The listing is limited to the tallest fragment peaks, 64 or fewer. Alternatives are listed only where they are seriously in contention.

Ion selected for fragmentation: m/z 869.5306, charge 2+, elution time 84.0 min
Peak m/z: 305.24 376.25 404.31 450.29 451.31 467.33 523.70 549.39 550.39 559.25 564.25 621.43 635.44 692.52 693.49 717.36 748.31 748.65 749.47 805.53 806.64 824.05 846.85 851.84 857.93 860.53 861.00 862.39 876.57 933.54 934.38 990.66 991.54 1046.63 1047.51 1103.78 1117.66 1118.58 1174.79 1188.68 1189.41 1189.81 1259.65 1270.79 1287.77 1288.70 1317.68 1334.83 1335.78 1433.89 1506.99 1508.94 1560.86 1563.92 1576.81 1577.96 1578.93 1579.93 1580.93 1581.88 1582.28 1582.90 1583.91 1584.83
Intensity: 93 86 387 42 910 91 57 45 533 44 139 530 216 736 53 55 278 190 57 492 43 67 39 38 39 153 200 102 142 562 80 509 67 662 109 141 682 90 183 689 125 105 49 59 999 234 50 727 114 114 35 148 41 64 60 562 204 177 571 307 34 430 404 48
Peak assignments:
451.31: y(1)
550.39: y(2)
621.43: y(3)
692.52: y(4)
805.53: y(5)
876.57: y(6)
990.66: y(7)
1103.78: y(8)
1174.79: y(9)
1334.83: y(10)
404.31: b(1)
564.25: b(2)
635.44: b(3)
748.31: b(4)
862.39: b(5)
933.54: b(6)
1046.63: b(7)
1117.66: b(8)
1188.68: b(9)
1287.77: b(10)
1317.68: y(10)-NH3
1270.79: b(10)-NH3
376.25: a(1)
860.53: precursor-H2O²⁺
693.49: y(4)+i
806.64: y(5)+i
934.38: b(6)+i
991.54: y(7)+i
1047.51: b(7)+i
1118.58: b(8)+i
1288.70: b(10)+i
1335.78: y(10)+i
Possible sequences:
  (+304.21)-VC(+57.02)ALNALAAVK(+304.21) 0.99
PTMs: a TMTpro tag on the N-terminus, carbamidomethylation on C2 and a TMTpro tag on K11
Chemical formula: C65[13C]14H138N16[15N]4O20S
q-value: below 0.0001
From protein: Endoribonuclease L-PSP/chorismate mutase-like domain-containing protein (KY5_4335, A0A291QD08)
Location: 70-80
Observed mass: 1737.047 Da
Order not shown by the fragments: none

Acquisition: The sample material stems from Streptomyces formicae. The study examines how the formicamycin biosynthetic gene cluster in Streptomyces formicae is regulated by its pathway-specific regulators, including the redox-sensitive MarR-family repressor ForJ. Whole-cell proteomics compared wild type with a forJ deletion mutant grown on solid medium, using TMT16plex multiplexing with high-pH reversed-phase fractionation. Experimental condition: material: whole-cell biomass; medium: SFM agar; time: 5 days growth. The sample was digested using trypsin. Mass spectrometer: Orbitrap Eclipse. Fragmentation method: CID. Fragment m/z values are accurate only to about 0.5.